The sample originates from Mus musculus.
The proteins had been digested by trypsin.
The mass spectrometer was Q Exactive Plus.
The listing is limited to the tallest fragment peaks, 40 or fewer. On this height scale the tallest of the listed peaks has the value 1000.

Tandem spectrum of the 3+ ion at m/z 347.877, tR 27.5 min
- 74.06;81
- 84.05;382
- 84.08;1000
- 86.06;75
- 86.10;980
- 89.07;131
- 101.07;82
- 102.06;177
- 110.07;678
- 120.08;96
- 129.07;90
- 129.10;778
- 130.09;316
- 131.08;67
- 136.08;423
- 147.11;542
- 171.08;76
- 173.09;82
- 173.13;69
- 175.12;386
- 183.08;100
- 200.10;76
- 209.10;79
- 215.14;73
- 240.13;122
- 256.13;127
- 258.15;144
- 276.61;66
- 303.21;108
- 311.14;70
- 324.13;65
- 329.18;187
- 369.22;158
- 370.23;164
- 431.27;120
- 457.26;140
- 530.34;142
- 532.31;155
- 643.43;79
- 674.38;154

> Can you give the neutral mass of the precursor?
That works out to 1040.609 Da: (m/z − 1.00728) × 3.

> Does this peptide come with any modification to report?
No, nothing to report.

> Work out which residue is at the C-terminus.
Arginine [R].

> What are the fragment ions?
{"y1 +R": 175.12, "y2 +K": 303.21, "y3 +Q": 431.27, "y4 +V": 530.34, "y5 +L": 643.43, "b2 +AQ": 200.10, "b2-NH3": 183.08, "b3-NH3": 311.14, "imm Q-NH3": 84.05, "imm K-NH3": 84.08, "imm L/I": 86.10, "imm Q": 101.07}

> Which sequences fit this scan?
{"AQQALVQKR": 0.99}

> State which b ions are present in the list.
b2.

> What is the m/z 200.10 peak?
The ion b2 gives the peak at m/z 200.10; it corresponds to the first 2 residues (AQ), charge 1+.

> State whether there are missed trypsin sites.
Uncut after K8; total 1.

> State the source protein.
ATP synthase peripheral stalk subunit b, mitochondrial (Atp5pb, Q9CQQ7), residues 155 to 163.